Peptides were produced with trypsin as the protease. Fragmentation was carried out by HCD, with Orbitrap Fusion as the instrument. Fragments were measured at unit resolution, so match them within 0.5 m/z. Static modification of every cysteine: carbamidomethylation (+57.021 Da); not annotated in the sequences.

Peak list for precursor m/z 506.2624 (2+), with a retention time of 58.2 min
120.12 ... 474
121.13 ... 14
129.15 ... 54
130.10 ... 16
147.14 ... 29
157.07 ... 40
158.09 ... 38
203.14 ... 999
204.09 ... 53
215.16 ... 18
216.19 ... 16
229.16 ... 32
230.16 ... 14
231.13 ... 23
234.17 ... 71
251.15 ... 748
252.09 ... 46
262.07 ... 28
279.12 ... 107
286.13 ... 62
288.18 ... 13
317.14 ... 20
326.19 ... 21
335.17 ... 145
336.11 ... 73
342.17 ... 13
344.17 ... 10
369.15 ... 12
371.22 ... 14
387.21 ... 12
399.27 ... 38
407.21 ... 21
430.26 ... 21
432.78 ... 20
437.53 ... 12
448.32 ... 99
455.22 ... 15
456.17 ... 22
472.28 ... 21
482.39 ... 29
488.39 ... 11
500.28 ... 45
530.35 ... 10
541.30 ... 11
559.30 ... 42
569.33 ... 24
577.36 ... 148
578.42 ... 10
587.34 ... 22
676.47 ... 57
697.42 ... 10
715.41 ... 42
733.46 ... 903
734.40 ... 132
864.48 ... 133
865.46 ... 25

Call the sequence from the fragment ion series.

Charge 2+ and m/z 506.2624 put the neutral mass of the precursor at 1010.510 Da.

y ladder as read from the C-terminus, with water plus a proton (19.018) as the base:
y1 147.14: +128.12 = K/Q
y2 234.17: +87.03 = S
y3 335.17: +101.00 = T
y4 448.32: +113.15 = L/I
y5 577.36: +129.04 = E
y6 676.47: +99.11 = V
y7 733.46: +56.99 = G
y8 864.48: +131.02 = M
What is left from the last y ion to MH+: 147.04 = F

b-ion series, N-terminus onward, starting at 1.007 (a proton):
b2 279.12: +278.11 = possibly D + Y, or F + M, or M + M(+15.99)
b? 865.46: +586.34 = a stretch of undetermined residues
Last b -> MH+ - H2O (whole peptide): 128.05 = K/Q

The spectrum is assigned to FMGVELTSK, calculated mass 1010.511 Da. Caveat: nothing in these steps tells L from I or K from Q.

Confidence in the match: firm, 99%
Ions assigned:
y1: 147.14
y2: 234.17
y3: 335.17
y4: 448.32
y5: 577.36
y6: 676.47
y7: 733.46
y8: 864.48
b2: 279.12
b8: 865.46
y1-H2O: 129.15
y4-H2O: 430.26
y5-H2O: 559.30
y7-H2O: 715.41
b2-NH3: 262.07
a2: 251.15
a4: 407.21
y5 isotope: 578.42
y7 isotope: 734.40